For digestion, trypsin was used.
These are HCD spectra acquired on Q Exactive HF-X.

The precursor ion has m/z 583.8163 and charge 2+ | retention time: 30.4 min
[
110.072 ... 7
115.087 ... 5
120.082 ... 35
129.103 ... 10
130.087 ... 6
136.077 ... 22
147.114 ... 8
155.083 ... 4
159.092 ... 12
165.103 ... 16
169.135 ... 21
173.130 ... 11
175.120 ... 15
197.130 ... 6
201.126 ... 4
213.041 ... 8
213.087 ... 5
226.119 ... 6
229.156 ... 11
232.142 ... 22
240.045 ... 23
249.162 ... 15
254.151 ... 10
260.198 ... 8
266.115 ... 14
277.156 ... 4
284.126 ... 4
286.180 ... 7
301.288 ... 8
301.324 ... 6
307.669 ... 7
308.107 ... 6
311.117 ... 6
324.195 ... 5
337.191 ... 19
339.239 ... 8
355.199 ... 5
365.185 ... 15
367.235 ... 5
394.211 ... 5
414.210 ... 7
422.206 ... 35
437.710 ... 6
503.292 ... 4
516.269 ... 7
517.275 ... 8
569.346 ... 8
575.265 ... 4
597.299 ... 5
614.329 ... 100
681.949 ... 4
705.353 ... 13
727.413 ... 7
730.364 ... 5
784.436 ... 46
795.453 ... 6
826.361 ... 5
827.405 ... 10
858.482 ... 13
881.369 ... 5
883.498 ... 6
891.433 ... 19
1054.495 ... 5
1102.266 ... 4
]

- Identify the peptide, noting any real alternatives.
  EGPVGLPGIDGR
Certainty: 0.99
Runners-up: n/a

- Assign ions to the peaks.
  175.120 is y1; 232.142 is y2; 254.151 is int(GPV); 266.115 is b3-H2O; 284.126 is b3; 307.669 is y6++; 365.185 is b4-H2O; 367.235 is int(PVGL); 422.206 is b5-H2O; 517.275 is y5; 597.299 is y6-NH3; 614.329 is y6; 727.413 is y7; 784.436 is y8; 883.498 is y9